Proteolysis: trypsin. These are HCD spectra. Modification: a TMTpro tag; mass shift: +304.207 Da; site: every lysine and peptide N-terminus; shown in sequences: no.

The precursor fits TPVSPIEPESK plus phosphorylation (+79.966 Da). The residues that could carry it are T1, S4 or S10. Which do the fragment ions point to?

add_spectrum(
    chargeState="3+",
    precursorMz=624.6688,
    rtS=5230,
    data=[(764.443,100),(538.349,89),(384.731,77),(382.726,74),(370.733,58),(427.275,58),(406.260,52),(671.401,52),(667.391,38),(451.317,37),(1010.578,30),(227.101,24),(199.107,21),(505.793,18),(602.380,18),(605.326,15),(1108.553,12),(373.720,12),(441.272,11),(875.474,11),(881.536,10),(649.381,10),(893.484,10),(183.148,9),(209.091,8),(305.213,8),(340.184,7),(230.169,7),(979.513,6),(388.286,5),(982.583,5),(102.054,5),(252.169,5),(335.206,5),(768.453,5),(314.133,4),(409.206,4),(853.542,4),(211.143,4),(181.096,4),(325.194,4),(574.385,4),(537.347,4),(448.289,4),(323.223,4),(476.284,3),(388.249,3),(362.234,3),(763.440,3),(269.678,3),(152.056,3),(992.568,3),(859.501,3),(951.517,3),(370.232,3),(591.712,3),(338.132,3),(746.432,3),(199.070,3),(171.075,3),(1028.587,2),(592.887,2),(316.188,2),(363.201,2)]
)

The modified residue is S4: TPVS[Phospho]PIEPESK. b1 at 406.260 and b3 at 602.380 can be explained by S4 but not by T1. The assignment to S4 agrees with y4++ at 382.726, y2 at 538.349 and y4 at 764.443, while the assignment to S10 does not.

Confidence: 0.99
Annotation:
- immonium E, 102.054
- internal-PI-CO, 183.148
- internal-EP-CO, 199.107
- internal-EP-H2O, 209.091
- internal-PI, 211.143
- internal-EP, 227.101
- y2++, 269.678
- whole tag, 305.213
- internal-PES, 314.133
- y3-H2O++, 325.194
- internal-PIE, 340.184
- y4-H2O++, 373.720
- y4++, 382.726
- b1, 406.260
- y1, 451.317
- y2, 538.349
- a3, 574.385
- b3, 602.380
- y3-H2O, 649.381
- y3, 667.391
- b4-H3PO4, 671.401
- y4-H2O, 746.432
- y4, 764.443
- b5-H3PO4, 768.453
- y5-H2O, 875.474
- b6-H3PO4, 881.536
- y5, 893.484
- a6, 951.517
- b6, 979.513
- b7-H3PO4, 1010.578
- b7, 1108.553